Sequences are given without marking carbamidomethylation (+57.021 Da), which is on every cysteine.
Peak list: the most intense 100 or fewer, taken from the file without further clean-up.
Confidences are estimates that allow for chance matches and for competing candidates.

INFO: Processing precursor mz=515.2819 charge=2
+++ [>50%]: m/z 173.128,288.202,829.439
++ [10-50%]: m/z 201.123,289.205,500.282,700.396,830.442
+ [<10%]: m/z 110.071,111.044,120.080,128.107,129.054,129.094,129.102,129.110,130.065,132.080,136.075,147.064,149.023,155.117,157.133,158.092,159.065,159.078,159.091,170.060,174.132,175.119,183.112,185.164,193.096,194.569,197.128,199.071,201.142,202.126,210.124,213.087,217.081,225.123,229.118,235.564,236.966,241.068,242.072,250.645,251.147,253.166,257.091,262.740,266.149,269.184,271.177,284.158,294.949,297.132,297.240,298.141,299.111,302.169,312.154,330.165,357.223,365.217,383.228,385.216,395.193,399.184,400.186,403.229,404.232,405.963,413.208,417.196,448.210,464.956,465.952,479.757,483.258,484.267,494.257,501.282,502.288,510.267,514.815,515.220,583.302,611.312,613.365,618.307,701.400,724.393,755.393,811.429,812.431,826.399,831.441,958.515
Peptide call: TVESLPN[Deamidated]LR
Confidence in the match: 99%
PTMs: deamidation on N7; Calculated mass: 1028.5502 Da; Bonds covered: 7 of 8
Interpreted peaks: 175.119: y1 +R | 288.202: y2 +L | 403.229: y3 +N[Deamidated] | 500.282: y4 +P | 250.645: y4^2 | 613.365: y5 +L | 700.396: y6 +S | 829.439: y7 +E | 201.123: b2 +TV | 330.165: b3 +E | 417.196: b4 +S | 158.092: y1-NH3 | 271.177: y2-NH3 | 385.216: y3-H2O | 483.258: y4-NH3 | 811.429: y7-H2O | 183.112: b2-H2O | 312.154: b3-H2O | 399.184: b4-H2O | 173.128: a2 | 302.169: a3 | 199.071: int. ES-H2O | 213.087: int. PN[Deamidated] | 217.081: int. ES | 229.118: int. VE | 174.132: a2 isotope | 202.126: b2 isotope | 251.147: y4^2 isotope | 289.205: y2 isotope | 400.186: b4-H2O isotope | 404.232: y3 isotope | 501.282: y4 isotope | 502.288: y4 2nd isotope | 701.400: y6 isotope | 812.431: y7-H2O isotope | 830.442: y7 isotope | 831.441: y7 2nd isotope

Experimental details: Sample organism: Homo sapiens. The sample was digested using trypsin. The fragments were produced by HCD.